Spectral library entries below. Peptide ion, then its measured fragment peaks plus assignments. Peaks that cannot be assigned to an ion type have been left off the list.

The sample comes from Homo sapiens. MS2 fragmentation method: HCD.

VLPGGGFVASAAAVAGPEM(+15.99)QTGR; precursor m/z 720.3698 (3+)
120.081  66 imm F
175.119  111 y1
185.165  665 a2
212.104  81 internal PGG
213.160  306 b2
232.141  173 y2
269.125  71 internal PGGG
333.189  163 y3
385.695  130 y7-CH4SO²⁺
416.194  268 internal PGGGF
417.693  598 y7²⁺
446.204  368 y8²⁺
461.248  186 y4
481.721  93 y9²⁺
515.263  424 internal PGGGFV
544.285  265 y5-CH4SO
608.283  260 y5
673.330  242 y6-CH4SO
737.324  159 y6
770.381  583 y7-CH4SO
827.403  899 y8-CH4SO
834.380  609 y7
868.433  269 y18²⁺
891.401  999 y8
898.440  462 y9-CH4SO
962.438  516 y9
997.507  106 y10-CH4SO
1061.508  105 y10
1068.539  61 y11-CH4SO
1098.596  102 b13
Conf.: almost certain, 99%

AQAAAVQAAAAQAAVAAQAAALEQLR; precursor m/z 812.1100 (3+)
115.087  89 internal AA-CO
143.081  200 internal AA
171.112  94 internal AV
175.119  367 y1
183.076  233 b2-NH3
200.102  707 b2
214.118  245 internal AAA
242.149  131 internal QL
254.113  114 b3-NH3
271.139  758 b3
285.155  262 internal AAAA
288.202  263 y2
313.187  156 internal AAAV
325.151  431 b4-NH3
342.177  334 b4
413.212  446 b5
416.261  560 y3
495.256  167 b6-NH3
512.282  489 b6
545.303  887 y4
640.338  202 b7
658.386  565 y5
711.376  347 b8
729.423  799 y6
765.389  98 b9-NH3
782.413  458 b9
800.461  999 y7
853.451  416 b10
871.497  578 y8
924.487  319 b11
982.521  108 y9-NH3
999.557  335 y9
1070.592  386 y10
1123.582  112 b13
1141.629  328 y11
1194.621  93 b14
1240.703  119 y12
Conf.: almost certain, 99%

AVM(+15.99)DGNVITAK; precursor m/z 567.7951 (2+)
129.102  150 y1-H2O
130.086  71 y1-NH3
143.118  999 a2
147.113  180 y1
171.113  338 b2
214.119  27 internal NV
218.150  149 y2
254.150  40 b3-CH4SO
263.069  128 internal M(+15.99)D
271.141  42 internal GNV
287.098  117 internal DGN
318.148  98 b3
319.197  460 y3
386.166  85 internal DGNV
414.274  30 y4-H2O
432.281  226 y4
434.133  87 internal M(+15.99)DGN
Conf.: almost certain, 99%

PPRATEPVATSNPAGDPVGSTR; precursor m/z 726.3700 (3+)
101.071  69 internal AG-CO
102.055  73 imm E
129.066  48 internal AG
141.102  78 internal PA-CO
155.081  60 internal AT-H2O
169.098  96 internal PA
169.133  87 internal PV-CO
173.092  49 internal AT
175.119  181 y1
197.128  87 internal PV
199.107  65 internal EP-CO
212.104  79 internal NP
226.118  95 internal PAG
227.102  89 internal EP
326.673  72 b6²⁺
341.145  154 internal PAGD
375.200  331 b7²⁺
420.220  95 y4
424.736  121 b8²⁺
460.254  105 b9²⁺
478.744  119 y10²⁺
501.770  83 b10-H2O²⁺
598.332  47 y6-H2O
616.342  999 y6
652.341  288 b6
749.391  48 b7
788.390  217 y8
848.463  159 b8
919.502  158 b9
956.481  394 y10
1070.515  47 y11
1193.624  51 a12
1221.623  84 b12
Conf.: almost certain, 99%

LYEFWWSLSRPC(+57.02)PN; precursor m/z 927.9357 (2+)
120.081  380 imm F
136.076  821 imm Y
159.092  507 imm W
201.124  62 internal SL
213.087  95 y2-NH3
230.095  86 internal PC(+57.02)-CO
230.114  682 y2
249.124  92 internal EF-CO
249.160  999 a2
258.090  361 internal PC(+57.02)
265.118  70 internal YE-CO
277.120  96 internal EF
277.155  735 b2
293.113  311 internal YE
306.161  104 internal FW-CO
334.155  187 internal FW
373.167  66 internal WW
406.198  419 b3
440.182  176 internal YEF
444.256  62 internal SLSR
487.197  159 y4
553.267  60 b4
626.267  107 y5-NH3
643.299  175 y5
711.352  59 a5
713.301  130 y6-NH3
730.330  383 y6
739.349  73 b5
826.390  82 y7-NH3
843.413  287 y7
913.419  288 y8-NH3
930.446  898 y8
1099.497  338 y9-NH3
1116.526  730 y9
1285.570  100 y10-NH3
1302.608  254 y10
1368.674  66 b10
1449.684  105 y11
Conf.: almost certain, 99%